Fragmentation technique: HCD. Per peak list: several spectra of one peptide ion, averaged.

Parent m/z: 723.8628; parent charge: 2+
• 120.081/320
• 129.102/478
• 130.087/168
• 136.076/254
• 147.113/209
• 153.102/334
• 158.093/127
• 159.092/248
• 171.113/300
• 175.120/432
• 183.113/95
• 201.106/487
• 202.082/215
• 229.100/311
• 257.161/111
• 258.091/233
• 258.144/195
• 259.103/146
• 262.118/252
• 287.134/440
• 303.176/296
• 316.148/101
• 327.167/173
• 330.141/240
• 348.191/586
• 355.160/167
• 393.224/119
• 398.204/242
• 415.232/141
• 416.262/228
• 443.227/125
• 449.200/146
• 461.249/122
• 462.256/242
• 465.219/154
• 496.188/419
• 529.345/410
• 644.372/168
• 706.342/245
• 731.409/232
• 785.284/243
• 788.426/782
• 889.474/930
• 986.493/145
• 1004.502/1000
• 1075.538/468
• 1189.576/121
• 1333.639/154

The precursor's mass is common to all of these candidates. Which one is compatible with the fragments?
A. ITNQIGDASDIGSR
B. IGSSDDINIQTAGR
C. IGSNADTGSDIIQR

Choice C (IGSNADTGSDIIQR).

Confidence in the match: 99%
Peak annotations: 153.102 is b2-H2O+; 158.093 is y1-NH3+; 171.113 is b2+; 175.120 is y1+; 202.082 is int(SN); 258.144 is b3+; 259.103 is int(GSN); 303.176 is y2+; 316.148 is int(SDI); 330.141 is int(GSNA); 355.160 is b4-NH3+; 415.232 is a5+; 416.262 is y3+; 443.227 is b5+; 529.345 is y4+; 644.372 is y5+; 731.409 is y6+; 788.426 is y7+; 889.474 is y8+; 986.493 is y9-H2O+; 1004.502 is y9+; 1075.538 is y10+; 1189.576 is y11+; 1333.639 is y13+